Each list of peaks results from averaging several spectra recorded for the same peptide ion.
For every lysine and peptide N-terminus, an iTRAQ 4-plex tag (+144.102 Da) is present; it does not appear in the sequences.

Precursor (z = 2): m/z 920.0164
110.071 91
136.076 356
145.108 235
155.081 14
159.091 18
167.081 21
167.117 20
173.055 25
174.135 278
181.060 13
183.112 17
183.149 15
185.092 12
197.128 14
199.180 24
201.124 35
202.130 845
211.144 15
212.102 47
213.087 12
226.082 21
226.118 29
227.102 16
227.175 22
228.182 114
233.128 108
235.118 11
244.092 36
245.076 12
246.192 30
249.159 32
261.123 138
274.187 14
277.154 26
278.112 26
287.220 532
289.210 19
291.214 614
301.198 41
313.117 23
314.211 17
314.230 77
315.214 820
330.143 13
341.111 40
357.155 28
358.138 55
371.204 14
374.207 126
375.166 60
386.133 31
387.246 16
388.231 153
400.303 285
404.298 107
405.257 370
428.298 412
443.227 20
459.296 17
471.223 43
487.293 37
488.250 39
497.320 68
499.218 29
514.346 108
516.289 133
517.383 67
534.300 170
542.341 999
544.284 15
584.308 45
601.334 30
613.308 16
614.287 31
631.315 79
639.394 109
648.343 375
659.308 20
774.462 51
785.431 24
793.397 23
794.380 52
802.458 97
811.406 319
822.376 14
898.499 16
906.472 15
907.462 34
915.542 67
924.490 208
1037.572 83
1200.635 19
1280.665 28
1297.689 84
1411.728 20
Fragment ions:
- imm(Y), 136.08
- tag ion, 145.11
- a1, 174.14
- int(II-CO), 199.18
- b1, 202.13
- int(NP), 212.10
- int(NE-H2O), 226.08
- int(II), 227.18
- int(PY-CO), 233.13
- int(NE), 244.09
- int(YL-CO), 249.16
- int(PY), 261.12
- y1-NH3, 274.19
- int(YL), 277.15
- int(YN), 278.11
- a2, 287.22
- y1, 291.21
- b2, 315.21
- int(NEN), 358.14
- int(PYL), 374.21
- int(NPY), 375.17
- y2-H2O, 387.25
- y2-NH3, 388.23
- a3, 400.30
- y2, 405.26
- b3, 428.30
- int(PYLL), 487.29
- int(INPY), 488.25
- a4, 514.35
- y3-H2O, 516.29
- y3, 534.30
- b4, 542.34
- y4-NH3, 631.32
- b5, 639.39
- y4, 648.34
- a6, 774.46
- b6-NH3, 785.43
- y5-H2O, 793.40
- y5-NH3, 794.38
- b6, 802.46
- y5, 811.41
- y6-H2O, 906.47
- y6-NH3, 907.46
- b7, 915.54
- y6, 924.49
- y7, 1037.57
- y8, 1200.64
- y9-NH3, 1280.67
- y9, 1297.69
- y10, 1411.73
Peptide call: GIINPYLLYNENK
Conf.: 0.99
Molecular formula: C80[13C]6H135N19[15N]2O23; Order taken from the database: none

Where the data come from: The sample was obtained from Plasmodium falciparum. The data were collected using HCD fragmentation.